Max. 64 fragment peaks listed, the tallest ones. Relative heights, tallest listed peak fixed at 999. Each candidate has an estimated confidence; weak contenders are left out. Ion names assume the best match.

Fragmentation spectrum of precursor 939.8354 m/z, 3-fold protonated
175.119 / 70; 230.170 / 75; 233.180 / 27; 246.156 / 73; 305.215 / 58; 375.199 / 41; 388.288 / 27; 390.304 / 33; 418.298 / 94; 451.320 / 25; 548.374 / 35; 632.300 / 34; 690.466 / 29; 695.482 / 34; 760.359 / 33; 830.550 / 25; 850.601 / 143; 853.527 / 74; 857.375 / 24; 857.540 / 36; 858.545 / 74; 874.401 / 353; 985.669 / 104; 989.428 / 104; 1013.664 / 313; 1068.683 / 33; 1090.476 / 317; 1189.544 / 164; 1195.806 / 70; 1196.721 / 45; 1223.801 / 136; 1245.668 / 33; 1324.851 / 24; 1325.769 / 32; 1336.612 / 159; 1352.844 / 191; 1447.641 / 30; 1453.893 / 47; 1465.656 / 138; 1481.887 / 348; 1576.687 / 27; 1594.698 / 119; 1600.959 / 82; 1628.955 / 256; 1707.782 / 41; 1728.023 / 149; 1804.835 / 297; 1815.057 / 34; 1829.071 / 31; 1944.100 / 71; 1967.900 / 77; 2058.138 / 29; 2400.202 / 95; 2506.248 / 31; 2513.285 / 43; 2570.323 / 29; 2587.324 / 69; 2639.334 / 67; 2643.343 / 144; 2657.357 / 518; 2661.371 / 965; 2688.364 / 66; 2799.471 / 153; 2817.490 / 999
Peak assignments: 175.12 is y1, 246.16 is y2, 305.22 is whole tag, 375.20 is y3, 390.30 is a1, 418.30 is b1, 632.30 is y5, 760.36 is y6, 850.60 is b2, 857.38 is y7-17, 874.40 is y7, 985.67 is a3, 989.43 is y8, 1013.66 is b3, 1090.48 is y9, 1189.54 is y10, 1195.81 is a5, 1223.80 is b5, 1324.85 is a6, 1336.61 is y11, 1352.84 is b6, 1447.64 is y12-18, 1453.89 is a7, 1465.66 is y12, 1481.89 is b7, 1576.69 is y13-18, 1594.70 is y13, 1600.96 is a8, 1628.96 is b8, 1707.78 is y14, 1728.02 is b9, 1804.84 is y15, 1829.07 is b10, 1944.10 is b11, 1967.90 is y16, 2058.14 is b12, 2400.20 is y17, 2817.49 is precursor
Rank 1: (tmtpro)-LK(tmtpro)YPLEEFVTDNQQEEAR [99%]
PTMs: a TMTpro tag on the N-terminus and a TMTpro tag on K2
Mass error: +0.1 ppm
Matched intensity: 66%
Bond coverage: 16 of 17
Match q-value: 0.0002
Taxon: Rattus norvegicus
Precursor neutral mass: 2816.484 Da

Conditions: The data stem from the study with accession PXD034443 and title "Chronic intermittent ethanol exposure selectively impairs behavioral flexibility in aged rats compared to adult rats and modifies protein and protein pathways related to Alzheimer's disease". Source organism: Rattus norvegicus. Digestion was done with trypsin. MS/MS acquired on Q Exactive HF.